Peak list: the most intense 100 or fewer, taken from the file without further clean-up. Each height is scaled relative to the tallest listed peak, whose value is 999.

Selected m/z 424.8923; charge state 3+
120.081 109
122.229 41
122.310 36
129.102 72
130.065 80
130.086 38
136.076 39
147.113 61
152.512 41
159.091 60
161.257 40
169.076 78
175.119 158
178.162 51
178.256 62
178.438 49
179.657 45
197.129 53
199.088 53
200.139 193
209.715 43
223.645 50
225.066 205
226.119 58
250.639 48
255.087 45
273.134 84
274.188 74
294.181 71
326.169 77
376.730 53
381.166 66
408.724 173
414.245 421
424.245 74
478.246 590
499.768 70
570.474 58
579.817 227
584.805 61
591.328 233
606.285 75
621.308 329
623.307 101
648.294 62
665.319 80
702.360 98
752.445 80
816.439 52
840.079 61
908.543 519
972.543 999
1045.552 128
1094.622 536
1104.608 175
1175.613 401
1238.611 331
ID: NWRPQIGM(+15.99)VR
Match probability: 99%
Elemental formula: C55H89N19O14S
Calculated monoisotopic mass: 1271.6557 Da
Error: -0.5 ppm
Matched intensity: 54%
Bonds covered: 7 of 9
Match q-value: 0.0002
Observed mass: 1271.655 Da
Ions assigned: 159.091 = W immonium | 175.119 = y1 | 273.134 = a2 | 274.188 = y2 | 408.724 = y7(2+) | 414.245 = y4-CH4SO | 478.246 = y4 | 579.817 = y9(2+) | 591.328 = y5 | 665.319 = b5-NH3 | 702.360 = y6-NH3 | 752.445 = y7-CH4SO | 816.439 = y7 | 908.543 = y8-CH4SO | 972.543 = y8 | 1094.622 = y9-CH4SO

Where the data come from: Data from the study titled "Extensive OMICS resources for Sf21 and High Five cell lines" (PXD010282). Species listed for the study: Spodoptera frugiperda and Trichoplusia ni. The sample: strain: High Five; material: cells; extract: tryptic peptides, high pH reversed-phase prefractionated; method: MaxQuant Andromeda peak list, HCD FTMS. The proteins were cleaved with trypsin. Fragments with a clear isotope pattern were recalculated as singly charged ions.